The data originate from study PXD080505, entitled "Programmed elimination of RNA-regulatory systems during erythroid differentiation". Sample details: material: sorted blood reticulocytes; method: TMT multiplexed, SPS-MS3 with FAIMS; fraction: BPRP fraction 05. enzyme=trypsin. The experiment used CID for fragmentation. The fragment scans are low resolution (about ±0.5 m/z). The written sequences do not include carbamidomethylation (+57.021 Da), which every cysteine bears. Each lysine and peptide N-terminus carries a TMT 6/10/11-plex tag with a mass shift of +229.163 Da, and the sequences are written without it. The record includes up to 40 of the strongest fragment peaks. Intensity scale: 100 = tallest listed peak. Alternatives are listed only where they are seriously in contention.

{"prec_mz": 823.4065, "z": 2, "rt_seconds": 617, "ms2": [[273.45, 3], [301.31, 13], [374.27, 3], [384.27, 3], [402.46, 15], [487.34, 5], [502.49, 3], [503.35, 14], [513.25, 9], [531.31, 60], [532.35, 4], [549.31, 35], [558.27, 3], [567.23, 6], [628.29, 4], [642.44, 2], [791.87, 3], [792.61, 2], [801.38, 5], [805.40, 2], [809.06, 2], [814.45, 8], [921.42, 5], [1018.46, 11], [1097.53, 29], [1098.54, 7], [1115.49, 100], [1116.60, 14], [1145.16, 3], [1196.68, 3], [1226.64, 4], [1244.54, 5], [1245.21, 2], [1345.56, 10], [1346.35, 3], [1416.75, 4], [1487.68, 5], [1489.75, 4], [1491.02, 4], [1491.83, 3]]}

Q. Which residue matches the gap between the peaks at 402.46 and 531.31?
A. The observed gap, 128.85, agrees with the residue mass of glutamate (E), 129.04.

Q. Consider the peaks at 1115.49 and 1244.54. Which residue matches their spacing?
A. Gap: 129.05 | Match: glutamate (E) | Residue mass: 129.04

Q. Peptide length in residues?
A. 13 residues long.

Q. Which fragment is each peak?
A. 549.31: y5 | 921.42: y8 | 1018.46: y9 | 1115.49: y10 | 558.27: y10(2+) | 1244.54: y11 | 1345.56: y12 | 301.31: b1 | 402.46: b2 | 531.31: b3 | 628.29: b4 | 1097.53: b8 | 1196.68: b9 | 1226.64: y11-H2O | 384.27: b2-H2O | 513.25: b3-H2O | 805.40: b6-NH3 | 374.27: a2 | 503.35: a3 | 814.45: parent-H2O(2+) | 1116.60: y10 M+1

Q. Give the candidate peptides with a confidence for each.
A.
1) ATEPPPCDVSTSR, probability 99%

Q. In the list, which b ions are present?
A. b1, b2, b3, b4, b8 and b9.

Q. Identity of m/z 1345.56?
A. mz=1345.56; ion=y12; description=the last 12 residues (TEPPPCDVSTSR), charge 1+

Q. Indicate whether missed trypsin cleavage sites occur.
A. The peptide contains none.

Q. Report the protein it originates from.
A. Transmembrane 7 superfamily member 3 (Tm7sf3, Q9CRG1, Mus musculus), residues 169 to 181.